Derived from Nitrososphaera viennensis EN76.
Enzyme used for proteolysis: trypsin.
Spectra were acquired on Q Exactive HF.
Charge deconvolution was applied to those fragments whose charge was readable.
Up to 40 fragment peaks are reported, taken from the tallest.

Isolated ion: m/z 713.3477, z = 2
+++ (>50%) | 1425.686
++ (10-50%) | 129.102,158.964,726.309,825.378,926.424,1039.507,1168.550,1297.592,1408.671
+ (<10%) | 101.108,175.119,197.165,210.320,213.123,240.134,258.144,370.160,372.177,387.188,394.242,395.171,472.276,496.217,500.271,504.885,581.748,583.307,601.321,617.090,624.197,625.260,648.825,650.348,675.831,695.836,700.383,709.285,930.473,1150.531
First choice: KEELTVTETGM(diox)R
Posterior probability: 90%
Could also be: nothing close
PTMs: dioxidation on M11; Theoretical neutral mass: 1424.6817 Da; Precursor error: -0.6 ppm; Matched intensity: 74%; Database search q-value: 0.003; From protein: Uncharacterized protein (NVIE_020970, A0A060HLJ3); Protein positions: 64-75
Annotated peaks: 101.108 is a(1), 175.119 is y(1), 240.134 is b(2)-H2O, 258.144 is b(2), 370.160 is b(3)-NH3, 372.177 is internal EEL, 387.188 is b(3), 395.171 is y(3), 472.276 is a(4), 496.217 is y(4), 500.271 is b(4), 583.307 is b(5)-H2O, 601.321 is b(5), 625.260 is y(5), 700.383 is b(6), 709.285 is y(6)-NH3, 726.309 is y(6), 825.378 is y(7), 926.424 is y(8), 930.473 is b(8), 1039.507 is y(9), 1150.531 is y(10)-H2O, 1168.550 is y(10), 1297.592 is y(11), 1425.686 is precursor